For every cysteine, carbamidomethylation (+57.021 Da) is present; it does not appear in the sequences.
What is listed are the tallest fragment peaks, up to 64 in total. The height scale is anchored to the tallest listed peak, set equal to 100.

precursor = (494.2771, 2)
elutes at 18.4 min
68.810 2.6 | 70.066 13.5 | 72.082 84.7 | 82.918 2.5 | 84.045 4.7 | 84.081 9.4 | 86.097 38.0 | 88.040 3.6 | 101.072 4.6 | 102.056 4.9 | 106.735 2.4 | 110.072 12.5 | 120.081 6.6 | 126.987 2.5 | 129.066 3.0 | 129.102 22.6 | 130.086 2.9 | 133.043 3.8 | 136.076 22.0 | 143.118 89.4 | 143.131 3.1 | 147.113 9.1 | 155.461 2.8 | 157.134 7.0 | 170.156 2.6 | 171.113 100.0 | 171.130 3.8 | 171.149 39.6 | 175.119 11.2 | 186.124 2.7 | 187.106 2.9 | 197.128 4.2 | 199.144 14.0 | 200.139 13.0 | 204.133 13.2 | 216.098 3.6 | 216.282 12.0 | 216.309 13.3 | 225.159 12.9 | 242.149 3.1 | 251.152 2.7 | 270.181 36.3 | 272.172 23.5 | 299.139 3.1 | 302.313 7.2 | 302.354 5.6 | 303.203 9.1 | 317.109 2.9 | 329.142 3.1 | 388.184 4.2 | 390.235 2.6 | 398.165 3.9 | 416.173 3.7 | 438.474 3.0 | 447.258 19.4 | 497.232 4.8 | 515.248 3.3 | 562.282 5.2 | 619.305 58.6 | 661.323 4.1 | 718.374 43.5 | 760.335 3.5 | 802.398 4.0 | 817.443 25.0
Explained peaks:
y1 +K	147.113
y2 +G	204.133
y3 +V	303.203
y4 +S	390.235
y5 +G	447.258
y6 +D	562.282
y7 +G	619.305
y8 +V	718.374
y9 +V	817.443
b2 +AV	171.113
b3 +V	270.181
y1-18	129.102
y1-17	130.086
y2-18	186.124
y2-17	187.106
a2	143.118
int VV-28	171.149
int VV	199.144
int GDGS	317.109
imm(V)	72.082
imm(K-17)	84.081
imm(D)	88.040
Sequence: AVVVGDGSVGK
Confidence: near certain, 99%
Chemical formula: C42H74N12O15
Calculated mass: 986.5397 Da
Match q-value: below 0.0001
Source protein: Rac/Rho-like protein/ Small GTPase (QR46_0137, A0A132P0F4)
Residues whose order the peaks leave open: A1-V2

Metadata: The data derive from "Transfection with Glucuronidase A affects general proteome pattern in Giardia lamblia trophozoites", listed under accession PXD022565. The sample under study is from Giardia duodenalis assemblage B. Experimental condition: strain: WBC6; material: trophozoites; genotype: wild type (untransfected); medium: modified TYI-S-33. Cleaved with trypsin. The mass spectrometer used was Q Exactive HF, with HCD as the fragmentation method.